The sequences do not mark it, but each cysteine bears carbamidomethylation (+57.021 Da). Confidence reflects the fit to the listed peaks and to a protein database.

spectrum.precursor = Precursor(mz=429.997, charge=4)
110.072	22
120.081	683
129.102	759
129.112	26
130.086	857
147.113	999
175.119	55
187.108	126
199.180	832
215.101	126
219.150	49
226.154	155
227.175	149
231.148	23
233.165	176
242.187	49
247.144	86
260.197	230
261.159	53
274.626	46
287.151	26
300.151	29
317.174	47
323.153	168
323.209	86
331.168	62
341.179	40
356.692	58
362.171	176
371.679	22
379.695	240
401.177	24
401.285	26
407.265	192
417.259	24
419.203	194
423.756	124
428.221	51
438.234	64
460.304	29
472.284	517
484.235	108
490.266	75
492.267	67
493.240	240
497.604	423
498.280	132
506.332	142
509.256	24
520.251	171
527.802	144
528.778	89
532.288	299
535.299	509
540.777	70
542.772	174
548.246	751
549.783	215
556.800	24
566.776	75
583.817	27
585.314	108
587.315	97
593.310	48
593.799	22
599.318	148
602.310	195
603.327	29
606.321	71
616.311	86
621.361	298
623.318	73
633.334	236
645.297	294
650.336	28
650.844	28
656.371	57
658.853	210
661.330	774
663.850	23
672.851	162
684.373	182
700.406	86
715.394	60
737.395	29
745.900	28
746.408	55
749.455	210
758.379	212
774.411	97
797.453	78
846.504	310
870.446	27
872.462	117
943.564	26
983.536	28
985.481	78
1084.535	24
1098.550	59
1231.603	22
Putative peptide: LLFRDEPPKDVFIK - confident, 99%
Modified residues: none; Formula: C82H129N19O21; Backbone bonds with an ion: 10 of 13; Precursor neutral mass: 1715.959 Da; Residues the ladder does not order: F3-E6
Labelled peaks:
- imm. F, 120.081
- y1-H2O, 129.102
- imm. R, 129.112
- y1-NH3, 130.086
- y1, 147.113
- internal DV-CO, 187.108
- a2, 199.180
- internal DV, 215.101
- internal VF-CO, 219.150
- internal PK, 226.154
- b2, 227.175
- internal LF-CO, 233.165
- y2-H2O, 242.187
- internal VF, 247.144
- y2, 260.197
- internal LF, 261.159
- internal PPK, 323.209
- internal PKD, 341.179
- internal DVF, 362.171
- internal RDE, 401.177
- y3, 407.265
- internal LFR, 417.259
- internal FRD, 419.203
- y7++, 423.756
- internal PPKD, 438.234
- y8++, 472.284
- internal KDVF, 490.266
- y12+++, 497.604
- y4, 506.332
- y9-H2O++, 527.802
- internal LFRD, 532.288
- y13+++, 535.299
- internal FRDE, 548.246
- y10-H2O++, 585.314
- internal PKDVF, 587.315
- b10++, 606.321
- y5, 621.361
- y11-NH3++, 663.850
- internal PPKDVF, 684.373
- internal PKDVFI, 700.406
- y12-NH3++, 737.395
- y12++, 745.900
- y6, 749.455
- b6, 774.411
- y7, 846.504
- y8, 943.564

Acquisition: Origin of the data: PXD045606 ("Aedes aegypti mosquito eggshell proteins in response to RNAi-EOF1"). This one is from Aedes aegypti aegypti. Sample details: material: eggshell from mature ovarian follicles; extract: 6 M guanidine hydrochloride extraction, gel band; time: 4 days after blood meal. Digestion enzyme: trypsin. MS/MS acquired on Q Exactive Plus.